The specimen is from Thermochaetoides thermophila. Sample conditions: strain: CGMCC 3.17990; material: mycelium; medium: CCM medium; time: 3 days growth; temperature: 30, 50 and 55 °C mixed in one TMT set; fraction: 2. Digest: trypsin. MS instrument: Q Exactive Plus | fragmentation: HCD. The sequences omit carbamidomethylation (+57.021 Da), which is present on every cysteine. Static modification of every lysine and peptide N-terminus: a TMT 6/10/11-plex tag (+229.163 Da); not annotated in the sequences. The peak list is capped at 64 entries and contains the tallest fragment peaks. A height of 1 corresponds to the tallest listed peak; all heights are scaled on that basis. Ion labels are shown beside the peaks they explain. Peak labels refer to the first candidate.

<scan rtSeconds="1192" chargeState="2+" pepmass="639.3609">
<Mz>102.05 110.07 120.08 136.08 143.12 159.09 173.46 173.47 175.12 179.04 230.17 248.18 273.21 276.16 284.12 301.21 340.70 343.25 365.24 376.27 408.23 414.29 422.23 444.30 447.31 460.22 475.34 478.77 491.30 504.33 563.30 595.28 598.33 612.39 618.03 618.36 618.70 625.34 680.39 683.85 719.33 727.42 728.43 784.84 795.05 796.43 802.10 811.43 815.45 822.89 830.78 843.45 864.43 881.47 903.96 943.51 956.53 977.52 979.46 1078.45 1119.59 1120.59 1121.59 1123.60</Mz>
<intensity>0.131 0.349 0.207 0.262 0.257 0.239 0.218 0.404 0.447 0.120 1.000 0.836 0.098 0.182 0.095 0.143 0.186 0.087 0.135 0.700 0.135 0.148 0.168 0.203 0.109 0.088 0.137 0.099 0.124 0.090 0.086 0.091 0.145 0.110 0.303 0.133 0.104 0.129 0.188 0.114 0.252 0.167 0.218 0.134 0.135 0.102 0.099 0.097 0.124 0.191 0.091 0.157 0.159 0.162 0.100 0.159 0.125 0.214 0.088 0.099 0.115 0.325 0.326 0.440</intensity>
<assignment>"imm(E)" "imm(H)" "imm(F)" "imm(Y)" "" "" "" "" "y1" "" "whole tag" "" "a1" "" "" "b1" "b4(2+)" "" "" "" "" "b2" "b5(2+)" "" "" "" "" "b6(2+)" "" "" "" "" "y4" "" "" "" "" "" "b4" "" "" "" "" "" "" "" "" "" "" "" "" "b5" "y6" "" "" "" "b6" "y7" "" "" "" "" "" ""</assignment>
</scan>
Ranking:
- AIHEYLFR (98%)
Mods: only the fixed ones
Formula: C58[13C]4H93N14[15N]O14
Backbone bonds with an ion: 6 of 7
Taxon: Chaetomium thermophilum